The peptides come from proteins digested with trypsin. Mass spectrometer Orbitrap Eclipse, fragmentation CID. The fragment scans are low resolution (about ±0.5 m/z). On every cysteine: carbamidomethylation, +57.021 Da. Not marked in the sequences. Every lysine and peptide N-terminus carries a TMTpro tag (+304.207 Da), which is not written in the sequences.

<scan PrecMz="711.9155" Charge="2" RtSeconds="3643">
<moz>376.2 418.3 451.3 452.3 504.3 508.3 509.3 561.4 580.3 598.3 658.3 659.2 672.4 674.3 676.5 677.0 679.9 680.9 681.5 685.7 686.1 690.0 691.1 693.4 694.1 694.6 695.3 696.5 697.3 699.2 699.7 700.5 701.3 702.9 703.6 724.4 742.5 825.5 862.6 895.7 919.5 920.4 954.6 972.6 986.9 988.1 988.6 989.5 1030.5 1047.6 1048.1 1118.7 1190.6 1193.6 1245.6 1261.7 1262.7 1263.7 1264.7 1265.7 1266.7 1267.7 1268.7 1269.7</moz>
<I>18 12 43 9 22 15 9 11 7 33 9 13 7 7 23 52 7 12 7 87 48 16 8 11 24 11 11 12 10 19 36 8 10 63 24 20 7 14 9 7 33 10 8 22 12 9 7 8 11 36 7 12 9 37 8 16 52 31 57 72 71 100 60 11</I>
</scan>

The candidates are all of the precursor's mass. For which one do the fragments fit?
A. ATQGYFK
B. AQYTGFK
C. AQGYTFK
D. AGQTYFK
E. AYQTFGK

C, i.e. AQGYTFK. b and y ions matched to peaks: 6 for A, 8 for B, 12 for C, 8 for D and 5 for E.

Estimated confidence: 99%
Annotated peaks:
precursor-H2O 2+ 702.9
y1 451.3
y6 1047.6
y2 598.3
y5 919.5
b6 972.6
b2 504.3
b4 724.4
b1 376.2
b5 825.5
b3 561.4
y5 isotope 920.4
y1 isotope 452.3
y4 862.6
b6-H2O 954.6
y3-H2O 681.5
y2-H2O 580.3